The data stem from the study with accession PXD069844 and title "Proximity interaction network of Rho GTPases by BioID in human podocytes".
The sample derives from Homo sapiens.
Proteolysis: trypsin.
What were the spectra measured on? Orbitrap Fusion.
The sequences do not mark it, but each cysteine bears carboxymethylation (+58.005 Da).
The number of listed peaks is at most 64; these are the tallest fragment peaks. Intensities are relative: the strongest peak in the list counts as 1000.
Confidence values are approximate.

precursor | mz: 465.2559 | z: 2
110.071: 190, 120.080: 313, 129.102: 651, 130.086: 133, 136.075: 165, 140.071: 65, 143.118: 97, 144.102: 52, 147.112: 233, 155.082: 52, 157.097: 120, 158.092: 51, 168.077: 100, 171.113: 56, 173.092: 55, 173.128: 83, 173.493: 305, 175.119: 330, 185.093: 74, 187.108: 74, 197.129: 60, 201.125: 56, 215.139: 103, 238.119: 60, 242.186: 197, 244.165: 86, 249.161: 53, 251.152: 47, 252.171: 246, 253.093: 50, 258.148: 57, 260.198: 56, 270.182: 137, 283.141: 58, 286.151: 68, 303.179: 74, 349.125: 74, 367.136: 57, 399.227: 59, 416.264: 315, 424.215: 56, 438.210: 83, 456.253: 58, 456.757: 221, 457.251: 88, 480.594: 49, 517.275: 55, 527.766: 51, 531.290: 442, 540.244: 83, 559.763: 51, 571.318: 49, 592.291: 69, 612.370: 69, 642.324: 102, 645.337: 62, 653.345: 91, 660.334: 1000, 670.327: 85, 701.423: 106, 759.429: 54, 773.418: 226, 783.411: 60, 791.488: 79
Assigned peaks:
y1+: 175.12
y2+: 303.18
y3+: 416.26
y4+: 531.29
y5+: 660.33
y6+: 773.42
b1+: 157.10
b2+: 270.18
b3+: 399.23
y1-NH3+: 158.09
y2-NH3+: 286.15
y5-H2O+: 642.32
b2-H2O+: 252.17
a1+: 129.10
a2+: 242.19
parent-H2O++: 456.25
Shortlist:
1. (+27.99)-KIEDLQR (90%)
Mods: formylation on the N-terminus; Error: -0.6 ppm; Share of listed intensity explained: 49%; Bond coverage: 6 of 6; Protein match: Myosin phosphatase Rho-interacting protein (MPRIP, Q6WCQ1); Residues: 738-744; Species: Homo sapiens; Stretches of unproven order: none